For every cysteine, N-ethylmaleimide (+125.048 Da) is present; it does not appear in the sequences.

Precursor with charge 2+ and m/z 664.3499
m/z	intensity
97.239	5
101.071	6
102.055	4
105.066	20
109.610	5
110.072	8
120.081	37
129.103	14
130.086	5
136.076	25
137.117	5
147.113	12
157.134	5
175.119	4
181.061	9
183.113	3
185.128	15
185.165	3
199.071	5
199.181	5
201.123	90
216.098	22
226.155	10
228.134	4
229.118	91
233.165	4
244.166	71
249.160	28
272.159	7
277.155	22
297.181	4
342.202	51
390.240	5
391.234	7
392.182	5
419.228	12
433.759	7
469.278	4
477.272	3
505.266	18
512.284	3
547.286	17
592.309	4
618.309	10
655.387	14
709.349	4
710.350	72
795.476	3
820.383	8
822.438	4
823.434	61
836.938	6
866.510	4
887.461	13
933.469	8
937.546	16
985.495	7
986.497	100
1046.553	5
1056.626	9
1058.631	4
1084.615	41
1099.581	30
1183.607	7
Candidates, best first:
- DIIYLYQFSR[+10.0083] (confidence 99%)
Modifications: a heavy SILAC label on R10 | Elemental formula: C57[13C]6H92N10[15N]4O17 | Monoisotopic mass: 1326.6848 Da | Precursor error: +0.4 ppm | Protein: Failed axon connections (fax, Q95RI5) | Organism: Drosophila melanogaster | Order not fixed by the main ion series: D1-I2
Assigned peaks:
97.239	5	unknown
101.071	6	Q immonium
102.055	4	unknown
105.066	20	unknown
109.610	5	unknown
110.072	8	unknown
120.081	37	F immonium
129.103	14	unknown
130.086	5	unknown
136.076	25	Y immonium
137.117	5	unknown
147.113	12	unknown
157.134	5	unknown
175.119	4	unknown
181.061	9	unknown
183.113	3	unknown
185.128	15	y1
185.165	3	unknown
199.071	5	unknown
199.181	5	unknown
201.123	90	a2
216.098	22	unknown
226.155	10	unknown
228.134	4	unknown
229.118	91	b2
233.165	4	unknown
244.166	71	unknown
249.160	28	int. IY-CO
272.159	7	y2
277.155	22	int. IY
297.181	4	unknown
342.202	51	b3
390.240	5	int. IIY
391.234	7	unknown
392.182	5	unknown
419.228	12	y3
433.759	7	unknown
469.278	4	unknown
477.272	3	a4
505.266	18	b4
512.284	3	unknown
547.286	17	y4
592.309	4	unknown
618.309	10	unknown
655.387	14	unknown
709.349	4	unknown
710.350	72	y5
795.476	3	unknown
820.383	8	unknown
822.438	4	unknown
823.434	61	y6
836.938	6	unknown
866.510	4	unknown
887.461	13	unknown
933.469	8	unknown
937.546	16	unknown
985.495	7	unknown
986.497	100	y7
1046.553	5	unknown
1056.626	9	unknown
1058.631	4	unknown
1084.615	41	unknown
1099.581	30	y8
1183.607	7	unknown

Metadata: This one is from Drosophila melanogaster. Sample details: strain: S2R+; material: cells; silac mix: Hakai knockdown (heavy) vs lacZ control knockdown (light), forward. Proteins were digested with trypsin. Fragment spectra were generated by HCD and measured on Q Exactive Plus.